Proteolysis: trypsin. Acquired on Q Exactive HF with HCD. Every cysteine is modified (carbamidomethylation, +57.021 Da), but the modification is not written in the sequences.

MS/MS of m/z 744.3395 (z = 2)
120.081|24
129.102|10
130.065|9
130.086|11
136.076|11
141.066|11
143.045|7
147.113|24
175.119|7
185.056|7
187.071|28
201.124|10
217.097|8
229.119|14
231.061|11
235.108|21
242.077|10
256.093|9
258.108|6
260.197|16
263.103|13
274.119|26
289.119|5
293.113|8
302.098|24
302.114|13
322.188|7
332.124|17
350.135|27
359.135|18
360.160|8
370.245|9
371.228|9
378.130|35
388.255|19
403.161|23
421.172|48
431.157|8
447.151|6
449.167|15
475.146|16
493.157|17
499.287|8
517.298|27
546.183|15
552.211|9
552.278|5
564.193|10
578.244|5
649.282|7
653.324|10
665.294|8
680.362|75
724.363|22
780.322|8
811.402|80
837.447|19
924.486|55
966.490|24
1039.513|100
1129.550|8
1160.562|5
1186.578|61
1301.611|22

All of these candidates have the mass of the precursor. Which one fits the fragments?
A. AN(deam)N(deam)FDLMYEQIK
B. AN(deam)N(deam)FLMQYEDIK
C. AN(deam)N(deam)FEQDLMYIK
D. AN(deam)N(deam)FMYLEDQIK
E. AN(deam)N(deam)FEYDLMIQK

Answer: A (AN(deam)N(deam)FDLMYEQIK).

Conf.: fairly high
Marked peaks:
y1 147.113
y2 260.197
y3 388.255
y4 517.298
y5 680.362
y6 811.402
y7 924.486
y8 1039.513
y9 1186.578
y10 1301.611
b2 187.071
b3 302.098
b4 449.167
b5 564.193
y1-H2O 129.102
y1-NH3 130.086
y3-H2O 370.245
y3-NH3 371.228
y4-H2O 499.287
b4-H2O 431.157
b5-H2O 546.183
a4 421.172
int DL-CO 201.124
int DL 229.119
int N(deam)N(deam) 231.061
int N(deam)F-CO 235.108
int EQ 258.108
int N(deam)F 263.103
int YE 293.113
int DLM 360.160
int N(deam)N(deam)F 378.130
int N(deam)N(deam)FD 493.157
int MYEQ 552.211
immonium F 120.081
immonium Y 136.076